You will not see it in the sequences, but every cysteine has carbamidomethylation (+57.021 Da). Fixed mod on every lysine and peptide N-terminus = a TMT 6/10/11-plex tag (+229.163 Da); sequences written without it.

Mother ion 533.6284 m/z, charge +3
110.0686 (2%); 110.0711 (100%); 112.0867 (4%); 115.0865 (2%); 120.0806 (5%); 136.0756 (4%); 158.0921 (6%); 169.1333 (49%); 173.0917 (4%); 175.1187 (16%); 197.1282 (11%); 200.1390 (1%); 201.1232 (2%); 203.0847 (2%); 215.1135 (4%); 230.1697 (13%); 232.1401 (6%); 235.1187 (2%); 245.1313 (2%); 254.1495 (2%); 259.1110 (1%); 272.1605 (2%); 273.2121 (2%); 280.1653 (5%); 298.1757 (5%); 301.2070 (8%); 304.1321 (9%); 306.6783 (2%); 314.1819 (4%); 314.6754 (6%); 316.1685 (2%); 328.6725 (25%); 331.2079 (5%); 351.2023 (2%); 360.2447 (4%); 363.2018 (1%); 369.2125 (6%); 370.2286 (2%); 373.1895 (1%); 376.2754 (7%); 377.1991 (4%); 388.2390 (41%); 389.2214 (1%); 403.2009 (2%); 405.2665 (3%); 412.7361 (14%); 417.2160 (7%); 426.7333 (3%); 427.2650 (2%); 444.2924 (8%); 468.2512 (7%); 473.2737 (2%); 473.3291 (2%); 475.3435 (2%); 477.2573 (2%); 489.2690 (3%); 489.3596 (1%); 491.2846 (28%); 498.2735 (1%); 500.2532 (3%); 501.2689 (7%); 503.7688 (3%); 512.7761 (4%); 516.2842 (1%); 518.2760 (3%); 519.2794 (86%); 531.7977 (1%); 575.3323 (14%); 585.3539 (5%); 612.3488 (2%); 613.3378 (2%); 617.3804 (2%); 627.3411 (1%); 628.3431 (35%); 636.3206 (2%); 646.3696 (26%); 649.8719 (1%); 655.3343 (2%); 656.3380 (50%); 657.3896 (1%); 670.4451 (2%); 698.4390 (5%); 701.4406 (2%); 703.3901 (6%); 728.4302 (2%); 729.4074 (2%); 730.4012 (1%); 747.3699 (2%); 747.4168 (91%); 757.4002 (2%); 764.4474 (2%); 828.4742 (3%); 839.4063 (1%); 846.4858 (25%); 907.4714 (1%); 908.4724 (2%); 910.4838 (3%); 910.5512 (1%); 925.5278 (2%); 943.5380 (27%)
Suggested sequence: ASMHPVTAMLVGR
Confidence: 99%
Chemical formula: C66[13C]4H120N19[15N]O18S2 | Matched intensity: 87% | Bonds covered: 12 of 12 | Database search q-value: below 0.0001 | Protein match: Leukotriene A-4 hydrolase (Lta4h, P24527) | Location: 594-606 | Observed mass: 1597.863 Da | Stretches of unproven order: none
Annotated peaks: 110.0711 imm. H; 747.4168 y7; 519.2794 b3; 656.3380 b4; 169.1333 internal PV-CO; 388.2390 b2; 628.3431 a4; 491.2846 a3; 943.5380 y9; 646.3696 y6; 846.4858 y8; 328.6725 b4++; 175.1187 y1; 575.3323 y5; 230.1697 whole tag; 197.1282 internal PV; 304.1321 internal TAM; 301.2070 b1; 444.2924 y4; 417.2160 internal TAML; 501.2689 b3-H2O; 468.2512 b7-H2O++; 369.2125 internal PVTA; 158.0921 y1-NH3; 232.1401 y2; 280.1653 internal PVT-H2O; 298.1757 internal PVT; 331.2079 y3; 215.1135 y2-NH3; 314.1819 y3-NH3; 377.1991 b5++; 360.2447 a2; 512.7761 b8++; 173.0917 internal TA; 112.0867 imm. R-NH3; 503.7688 b8-H2O++; 426.7333 b6++; 828.4742 y8-H2O; 500.2532 internal PVTAM; 245.1313 internal ML; 273.2121 a1; 316.1685 internal AML; 254.1495 internal VTA-H2O; 729.4074 y7-H2O; 925.5278 y9-H2O; 477.2573 b7++; 235.1187 internal HP; 203.0847 internal AM; 370.2286 b2-H2O; 613.3378 internal PVTAML; 201.1232 internal VT; 403.2009 internal VTAM; 427.2650 y4-NH3; 272.1605 internal VTA; 531.7977 y10-H2O++
Apparently also in the isolation window: LAGNLHFSGPK/3 at m/z 533.65, with 376.2754 y1; 473.3291 y2; 585.3539 b4; 617.3804 y4; 698.4390 b5; 764.4474 y5

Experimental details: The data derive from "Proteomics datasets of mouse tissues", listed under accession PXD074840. In terms of species, the sample is from Mus musculus. The sample: strain: C57BL/6N; sex: male and female mixed in TMT set. Digestion of the proteins employed trypsin. Instrument = Orbitrap Exploris 240; fragmentation = HCD.